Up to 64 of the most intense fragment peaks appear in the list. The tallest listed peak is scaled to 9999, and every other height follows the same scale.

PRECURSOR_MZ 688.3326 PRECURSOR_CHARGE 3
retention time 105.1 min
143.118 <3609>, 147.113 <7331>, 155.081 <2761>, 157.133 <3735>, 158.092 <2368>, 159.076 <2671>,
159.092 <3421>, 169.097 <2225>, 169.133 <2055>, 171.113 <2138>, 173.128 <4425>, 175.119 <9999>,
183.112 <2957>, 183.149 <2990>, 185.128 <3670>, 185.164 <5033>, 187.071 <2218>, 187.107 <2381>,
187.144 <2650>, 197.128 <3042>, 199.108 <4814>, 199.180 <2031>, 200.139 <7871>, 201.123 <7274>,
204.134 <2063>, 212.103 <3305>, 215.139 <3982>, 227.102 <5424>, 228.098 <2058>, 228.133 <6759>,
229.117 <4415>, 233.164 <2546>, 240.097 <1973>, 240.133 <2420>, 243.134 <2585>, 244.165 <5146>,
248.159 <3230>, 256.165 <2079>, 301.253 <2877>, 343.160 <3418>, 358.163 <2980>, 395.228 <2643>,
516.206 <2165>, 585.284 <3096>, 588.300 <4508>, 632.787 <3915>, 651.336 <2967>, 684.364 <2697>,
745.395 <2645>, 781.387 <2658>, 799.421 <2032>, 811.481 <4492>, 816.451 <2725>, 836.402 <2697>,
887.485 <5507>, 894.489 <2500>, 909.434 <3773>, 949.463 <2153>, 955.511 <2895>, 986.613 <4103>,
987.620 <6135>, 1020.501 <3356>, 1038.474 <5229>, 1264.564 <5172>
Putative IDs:
  NLDLELTPEEEEQQFTK [99%]
Modified residues: none | Observed mass: 2061.976 Da | Order not shown by the fragments: N1-L2, L4-E5, L6-T7, P8-E9
Annotation: a2 (200.139), y1 (147.113), b2 (228.133), y8 (1038.474), y10 (1264.564), y10^2 (632.787), y7 (909.434), b3 (343.160), y2 (248.159), b5 (585.284), internal DLE (358.163), y5 (651.336), y3 (395.228), b7 (799.421)

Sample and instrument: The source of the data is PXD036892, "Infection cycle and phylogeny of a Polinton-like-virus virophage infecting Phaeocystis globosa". Conditions of this sample: method: Q Exactive HF. Protease for the digest: trypsin. Dissociation method: HCD.